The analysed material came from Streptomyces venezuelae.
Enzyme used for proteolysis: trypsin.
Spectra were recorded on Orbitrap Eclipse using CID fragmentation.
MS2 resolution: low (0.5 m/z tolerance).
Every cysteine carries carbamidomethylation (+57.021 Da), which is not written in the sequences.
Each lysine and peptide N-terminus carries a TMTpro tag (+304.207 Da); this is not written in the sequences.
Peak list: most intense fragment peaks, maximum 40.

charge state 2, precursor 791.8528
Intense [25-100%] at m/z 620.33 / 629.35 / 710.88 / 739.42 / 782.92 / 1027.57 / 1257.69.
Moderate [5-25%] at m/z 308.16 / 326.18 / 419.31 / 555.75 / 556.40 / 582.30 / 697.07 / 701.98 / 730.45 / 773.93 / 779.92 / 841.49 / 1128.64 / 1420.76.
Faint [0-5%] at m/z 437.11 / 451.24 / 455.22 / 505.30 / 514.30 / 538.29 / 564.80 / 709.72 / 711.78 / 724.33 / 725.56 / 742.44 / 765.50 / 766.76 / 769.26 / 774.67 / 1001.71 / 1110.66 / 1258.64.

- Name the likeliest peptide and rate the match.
  NYDGSWTEYGS
Reliability: 99%

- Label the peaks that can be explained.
  308.16,y3-H2O
326.18,y3
419.31,b1
437.11,y4-H2O
455.22,y4
538.29,y5-H2O
556.40,y5
582.30,b2
697.07,b3
724.33,y6-H2O
742.44,y6
782.92,parent-H2O++
841.49,b5
1027.57,b6
1110.66,b7-H2O
1128.64,b7
1257.69,b8
1258.64,b8 13C
1420.76,b9

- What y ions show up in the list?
  y3, y4, y5 and y6.

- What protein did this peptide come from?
  Sulfurtransferase (DEJ50_15180, A0A5P2D455), residues 259 to 269; it is shared, with other genes numbering 5.

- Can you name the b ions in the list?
  b1, b2, b3, b5, b6, b7, b8 and b9.